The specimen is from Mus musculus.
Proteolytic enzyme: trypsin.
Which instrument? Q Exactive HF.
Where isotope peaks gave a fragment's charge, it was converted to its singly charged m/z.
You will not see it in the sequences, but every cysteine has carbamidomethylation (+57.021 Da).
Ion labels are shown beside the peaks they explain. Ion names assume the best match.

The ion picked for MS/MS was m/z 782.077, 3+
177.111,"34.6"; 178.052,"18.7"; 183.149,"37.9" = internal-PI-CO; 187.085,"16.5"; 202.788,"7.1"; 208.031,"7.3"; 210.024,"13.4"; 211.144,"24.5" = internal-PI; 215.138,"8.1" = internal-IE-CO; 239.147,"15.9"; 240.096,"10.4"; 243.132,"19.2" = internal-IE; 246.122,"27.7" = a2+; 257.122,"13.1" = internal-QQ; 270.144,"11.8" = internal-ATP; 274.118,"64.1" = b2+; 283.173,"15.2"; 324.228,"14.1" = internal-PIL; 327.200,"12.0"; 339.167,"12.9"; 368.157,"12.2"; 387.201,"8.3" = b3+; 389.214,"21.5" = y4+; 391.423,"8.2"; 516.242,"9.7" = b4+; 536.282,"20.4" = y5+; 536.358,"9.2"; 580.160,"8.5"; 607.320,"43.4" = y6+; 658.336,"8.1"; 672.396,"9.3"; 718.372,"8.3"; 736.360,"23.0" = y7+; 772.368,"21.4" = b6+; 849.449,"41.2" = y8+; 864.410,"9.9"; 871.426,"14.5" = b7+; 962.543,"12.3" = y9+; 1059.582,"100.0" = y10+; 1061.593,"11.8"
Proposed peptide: SWIEQQVLEATPILEAFGNAK
Match probability: 99%
Mods: none | Formula: C107H166N26O33 | Monoisotopic mass: 2343.2111 Da | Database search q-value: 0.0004 | Species: Mus musculus | Measured neutral mass: 2343.209 Da